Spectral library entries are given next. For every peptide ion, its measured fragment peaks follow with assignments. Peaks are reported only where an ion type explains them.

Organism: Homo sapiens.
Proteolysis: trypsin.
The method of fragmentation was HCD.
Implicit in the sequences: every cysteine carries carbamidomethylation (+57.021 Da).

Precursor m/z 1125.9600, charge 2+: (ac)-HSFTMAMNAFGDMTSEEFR
110.072 / 21 "imm H"
120.081 / 100 "imm F"
152.082 / 21 "a1"
180.076 / 89 "b1"
267.109 / 59 "b2"
414.176 / 27 "b3"
451.230 / 19 "y3"
497.209 / 92 "b4-H2O"
515.228 / 30 "b4"
628.255 / 67 "b5-H2O"
717.303 / 77 "b6"
899.387 / 45 "y7"
1071.439 / 74 "y9"
1116.957 / 25 "parent-H2O^2"
1117.461 / 81 "parent-NH3^2"
1289.557 / 28 "y11"
1403.600 / 74 "y12"
1534.626 / 59 "y13"
1605.662 / 77 "y14"
1736.704 / 55 "y15"
1837.747 / 49 "y16"
2071.864 / 23 "y18"
Reliability: 0.99

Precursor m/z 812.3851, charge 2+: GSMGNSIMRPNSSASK
129.103 / 45 "y1-H2O"
130.087 / 9 "y1-NH3"
147.113 / 19 "y1"
216.135 / 9 "y2-H2O"
234.145 / 68 "y2"
690.345 / 43 "y7"
803.380 / 58 "parent-H2O^2"
803.877 / 91 "parent-NH3^2"
804.374 / 100 "parent-NH3^2 iso1"
846.444 / 22 "y8"
934.427 / 51 "b9"
977.481 / 53 "y9"
1090.570 / 66 "y10"
1177.597 / 40 "y11"
1291.621 / 19 "y12"
1348.657 / 16 "y13"
1390.627 / 22 "b14"
1477.636 / 20 "b15"
Reliability: 0.99

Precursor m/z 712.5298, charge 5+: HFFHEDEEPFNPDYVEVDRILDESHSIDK
245.128 / 13 "int. PF"
285.134 / 16 "b2"
359.172 / 38 "int. PFN"
407.169 / 19 "b6^2"
462.257 / 13 "y4"
471.692 / 28 "b7^2"
536.212 / 81 "b8^2"
584.738 / 79 "b9^2"
658.271 / 27 "b10^2"
710.685 / 32 "y18^3"
715.292 / 40 "b11^2"
763.893 / 36 "y13^2"
813.329 / 19 "b6"
815.391 / 27 "y7"
819.410 / 22 "y14-H2O^2"
821.336 / 17 "b13^2"
828.416 / 85 "y14^2"
877.949 / 51 "y15^2"
930.416 / 15 "y8"
959.481 / 66 "y16^2"
1016.998 / 21 "y17^2"
1057.007 / 14 "y18-NH3^2"
1065.524 / 45 "y18^2"
1071.416 / 100 "b8"
Reliability: 0.99